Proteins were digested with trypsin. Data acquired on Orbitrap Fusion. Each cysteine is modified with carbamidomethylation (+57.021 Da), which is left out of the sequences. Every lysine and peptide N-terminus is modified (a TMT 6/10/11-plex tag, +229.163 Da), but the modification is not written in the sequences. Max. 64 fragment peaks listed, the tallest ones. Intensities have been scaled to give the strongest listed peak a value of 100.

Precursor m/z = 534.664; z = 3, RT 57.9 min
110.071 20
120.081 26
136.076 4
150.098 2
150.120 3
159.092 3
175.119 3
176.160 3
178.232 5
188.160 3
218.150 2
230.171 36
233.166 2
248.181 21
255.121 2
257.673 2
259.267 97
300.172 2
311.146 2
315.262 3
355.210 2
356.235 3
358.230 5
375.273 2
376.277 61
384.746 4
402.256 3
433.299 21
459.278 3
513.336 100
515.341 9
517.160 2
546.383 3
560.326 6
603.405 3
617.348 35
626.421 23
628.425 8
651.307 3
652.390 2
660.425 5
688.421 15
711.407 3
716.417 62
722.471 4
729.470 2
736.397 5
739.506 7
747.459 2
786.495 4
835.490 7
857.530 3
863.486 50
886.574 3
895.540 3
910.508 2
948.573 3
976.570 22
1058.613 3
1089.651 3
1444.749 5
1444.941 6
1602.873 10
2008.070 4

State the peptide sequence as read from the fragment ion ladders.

The 3+ precursor at m/z 534.664 corresponds to a neutral mass of 1600.970 Da.

The y series is read from the C-terminus and starts from water plus a proton (19.018):
y1 376.277: +357.259 = K(+229.16)
y2 513.336: +137.059 = H
y3 626.421: +113.085 = L/I
y4 739.506: +113.085 = L/I
y5 886.574: +147.068 = F
Step from the last y ion to MH+: 715.40 = an open gap

b series, read from the N-terminus, starting from a proton (1.007):
b1 358.230: +357.223 = Q with the terminal +229.16
b2 459.278: +101.048 = T
b3 560.326: +101.048 = T
b4 617.348: +57.022 = G
b5 716.417: +99.069 = V
b6 863.486: +147.069 = F
b7 976.570: +113.084 = L/I
b8 1089.651: +113.081 = L/I
From the final b ion to the whole peptide (MH+ minus water): 494.32 = a gap, perhaps H + K(+229.16)

The matching sequence is QTTGVFLIHK, which has a calculated mass of 1600.971 Da. The mass differences alone cannot distinguish L from I.

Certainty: near certain
Assignments:
* 513.336 = y2
* 716.417 = b5
* 376.277 = y1
* 863.486 = b6
* 230.171 = whole tag
* 617.348 = b4
* 120.081 = imm F
* 626.421 = y3
* 976.570 = b7
* 110.071 = imm H
* 688.421 = a5
* 835.490 = a6
* 739.506 = y4
* 560.326 = b3
* 358.230 = b1
* 459.278 = b2
* 1089.651 = b8
* 948.573 = a7
* 886.574 = y5
Apparently also in the isolation window: TALITGASGGIGK (3+, m/z 535.33): b2 402.256, y2 433.299, b3 515.341, y3 546.383, y4 603.405, b4 628.425, y5 660.425, b5 729.470, y6 747.459, b6 786.495, b7 857.530, b10 1058.613